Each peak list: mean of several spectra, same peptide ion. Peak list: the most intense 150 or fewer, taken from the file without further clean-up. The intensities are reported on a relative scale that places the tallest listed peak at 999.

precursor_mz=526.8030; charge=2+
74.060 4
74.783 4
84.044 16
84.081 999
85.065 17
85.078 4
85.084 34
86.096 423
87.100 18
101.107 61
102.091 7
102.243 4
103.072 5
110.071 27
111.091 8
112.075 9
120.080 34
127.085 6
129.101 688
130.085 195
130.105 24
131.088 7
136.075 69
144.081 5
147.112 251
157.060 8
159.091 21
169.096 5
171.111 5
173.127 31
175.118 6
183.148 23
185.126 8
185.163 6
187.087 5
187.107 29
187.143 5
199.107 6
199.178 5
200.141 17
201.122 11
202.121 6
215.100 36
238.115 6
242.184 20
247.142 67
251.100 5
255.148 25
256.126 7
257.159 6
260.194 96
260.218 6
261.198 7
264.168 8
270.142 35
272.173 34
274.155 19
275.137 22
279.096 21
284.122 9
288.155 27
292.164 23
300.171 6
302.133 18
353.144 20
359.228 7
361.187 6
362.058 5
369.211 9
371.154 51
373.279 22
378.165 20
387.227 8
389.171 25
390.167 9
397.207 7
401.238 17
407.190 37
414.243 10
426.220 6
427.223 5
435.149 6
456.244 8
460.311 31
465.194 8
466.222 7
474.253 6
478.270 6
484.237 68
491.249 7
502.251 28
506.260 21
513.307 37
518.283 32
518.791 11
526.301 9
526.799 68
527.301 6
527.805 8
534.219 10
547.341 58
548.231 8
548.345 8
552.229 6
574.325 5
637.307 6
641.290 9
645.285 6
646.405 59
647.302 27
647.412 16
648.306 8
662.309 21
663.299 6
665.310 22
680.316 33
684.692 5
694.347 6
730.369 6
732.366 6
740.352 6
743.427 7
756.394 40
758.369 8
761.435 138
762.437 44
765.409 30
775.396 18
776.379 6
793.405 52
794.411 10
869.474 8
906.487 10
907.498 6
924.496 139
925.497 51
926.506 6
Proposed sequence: KYDVSVTLK
How sure: 99%
Molecular formula: C48H81N11O15; From protein: Sodium channel regulatory subunit beta-2 (Scn2b, Q56A07); Location: 107-115
Peak assignments: y1 (147.112), y2 (260.194), y4 (460.311), y5 (547.341), y6 (646.405), y7 (761.435), y8 (924.496), b2 (292.164), b3 (407.190), b4 (506.260), b7 (793.405), b7++ (397.207), b8 (906.487), y1-H2O (129.101), y1-NH3 (130.085), y2-H2O (242.184), y7-H2O (743.427), b2-H2O (274.155), b2-NH3 (275.137), b3-NH3 (390.167), b7-H2O (775.396), b7-NH3 (776.379), a1 (101.107), a2 (264.168), a4 (478.270), a7 (765.409), precursor-NH3++ (518.283), precursor++ (526.799), int VS-H2O (169.096), int VT-CO (173.127), int VS (187.107), int VT (201.122), int DV (215.100), int YD-CO (251.100), int SVT-H2O (270.142), int YD (279.096), int DVS-H2O (284.122), int SVT (288.155), int DVS (302.133), int YDV (378.165), int VSVT (387.227), int SVTL (401.238), int YDVS (465.194), imm. T (74.060), imm. K-NH3 (84.081), imm. L/I (86.096), imm. Y (136.075), imm. K-NH3 isotope (85.084), imm. L/I isotope (87.100), y1-H2O isotope (130.105), y1-NH3 isotope (131.088), y2 isotope (261.198), precursor-NH3++ isotope (518.791), precursor++ isotope (527.301), precursor++ 2nd isotope (527.805), y5 isotope (548.345), y6 isotope (647.412), y7 isotope (762.437), b7 isotope (794.411), b8 isotope (907.498), y8 isotope (925.497), y8 2nd isotope (926.506)

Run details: The sample is from Mus musculus. How were the ions fragmented? By HCD.